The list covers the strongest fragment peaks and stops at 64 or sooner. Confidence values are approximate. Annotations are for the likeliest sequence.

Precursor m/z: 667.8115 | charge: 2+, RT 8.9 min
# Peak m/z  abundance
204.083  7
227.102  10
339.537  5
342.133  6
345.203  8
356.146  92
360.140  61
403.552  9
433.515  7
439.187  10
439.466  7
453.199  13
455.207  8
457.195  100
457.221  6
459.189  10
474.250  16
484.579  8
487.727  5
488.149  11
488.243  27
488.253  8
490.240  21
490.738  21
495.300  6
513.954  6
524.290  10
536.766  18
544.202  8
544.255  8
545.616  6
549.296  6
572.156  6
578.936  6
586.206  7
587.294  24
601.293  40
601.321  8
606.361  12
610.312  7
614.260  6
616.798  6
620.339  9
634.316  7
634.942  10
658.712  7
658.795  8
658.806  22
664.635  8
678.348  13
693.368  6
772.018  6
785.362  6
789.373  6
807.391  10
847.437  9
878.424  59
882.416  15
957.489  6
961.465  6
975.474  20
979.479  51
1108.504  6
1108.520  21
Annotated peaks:
360.140 → y3+
457.195 → y4+
785.362 → y7+
882.416 → y8+
979.479 → y9+
490.240 → y9++
1108.520 → y10+
227.102 → b2+
356.146 → b3+
453.199 → b4+
678.348 → b6+
807.391 → b7+
878.424 → b8+
975.474 → b9+
488.243 → b9++
536.766 → b10++
601.293 → b11++
342.133 → y3-H2O+
439.187 → y4-H2O+
961.465 → y9-H2O+
789.373 → b7-H2O+
658.806 → precursor-H2O++
620.339 → int(PPKEAP)
490.738 → y9++ 13C
Top hit: PEEPPKEAPPED
Confidence: high
Mods: none
Explained intensity: 67%
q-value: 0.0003
Species: Mus musculus
Observed mass: 1333.608 Da

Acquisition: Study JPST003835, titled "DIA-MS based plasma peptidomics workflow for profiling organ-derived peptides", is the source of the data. The sample originates from Mus musculus. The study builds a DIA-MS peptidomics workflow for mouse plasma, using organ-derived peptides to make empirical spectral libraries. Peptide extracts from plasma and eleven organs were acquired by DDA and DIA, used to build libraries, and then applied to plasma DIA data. Sample details: material: muscle; extract: endogenous peptide extract. Protease: none. Tandem mass spectra were obtained on timsTOF HT.